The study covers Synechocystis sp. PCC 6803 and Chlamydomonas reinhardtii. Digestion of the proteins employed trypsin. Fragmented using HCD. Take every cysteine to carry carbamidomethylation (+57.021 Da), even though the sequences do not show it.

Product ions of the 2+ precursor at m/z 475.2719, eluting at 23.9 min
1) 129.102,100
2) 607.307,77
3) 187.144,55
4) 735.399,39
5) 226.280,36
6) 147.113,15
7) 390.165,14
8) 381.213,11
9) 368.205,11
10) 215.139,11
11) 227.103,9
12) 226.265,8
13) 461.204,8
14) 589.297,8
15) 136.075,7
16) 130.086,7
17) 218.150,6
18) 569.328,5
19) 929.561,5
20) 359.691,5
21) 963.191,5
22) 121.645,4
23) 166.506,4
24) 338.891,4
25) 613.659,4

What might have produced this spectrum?
  TLKPEYAK - high, 99%

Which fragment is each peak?
129.102: y1-H2O, 607.307: y5, 187.144: a2, 735.399: y6, 147.113: y1, 390.165: int(PEY), 381.213: y3, 368.205: y6++, 215.139: b2, 227.103: int(PE), 461.204: int(PEYA), 589.297: y5-H2O, 136.075: imm Y, 130.086: y1-NH3, 218.150: y2, 569.328: b5, 359.691: y6-NH3++

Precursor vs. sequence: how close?
The expected m/z is 475.2713, making the error +1.3 ppm.

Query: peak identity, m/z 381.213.
The ion observed at m/z 381.213 is y3. It represents the last 3 residues (YAK), charge 1+.